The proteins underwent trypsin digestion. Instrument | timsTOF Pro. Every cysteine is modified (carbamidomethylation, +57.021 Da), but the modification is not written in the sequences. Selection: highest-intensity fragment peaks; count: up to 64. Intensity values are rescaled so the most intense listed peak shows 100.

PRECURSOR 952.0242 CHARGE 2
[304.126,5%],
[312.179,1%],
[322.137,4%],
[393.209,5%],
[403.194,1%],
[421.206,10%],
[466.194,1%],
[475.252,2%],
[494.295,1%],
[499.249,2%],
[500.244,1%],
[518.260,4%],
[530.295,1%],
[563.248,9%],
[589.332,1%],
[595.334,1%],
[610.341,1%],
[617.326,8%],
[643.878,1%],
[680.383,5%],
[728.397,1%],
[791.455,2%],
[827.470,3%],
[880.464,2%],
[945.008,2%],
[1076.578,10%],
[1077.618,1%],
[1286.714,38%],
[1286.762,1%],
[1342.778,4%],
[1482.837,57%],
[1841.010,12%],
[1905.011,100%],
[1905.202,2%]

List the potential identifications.
SSFVPVPLPVAEAPTVHR (confidence 99%)

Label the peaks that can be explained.
y2 312.179
y6 680.383
y8 880.464
y10 1076.578
y11(2+) 595.334
y12 1286.714
y14 1482.837
y15(2+) 791.455
b3 322.137
b4 421.206
b5 518.260
b6 617.326
b8 827.470
b3-H2O 304.126
b4-H2O 403.194
b5-H2O 500.244
a4 393.209
a6 589.332

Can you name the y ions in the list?
y2, y6, y8, y10, y11, y12, y14 and y15.

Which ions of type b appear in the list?
b3, b4, b5, b6 and b8.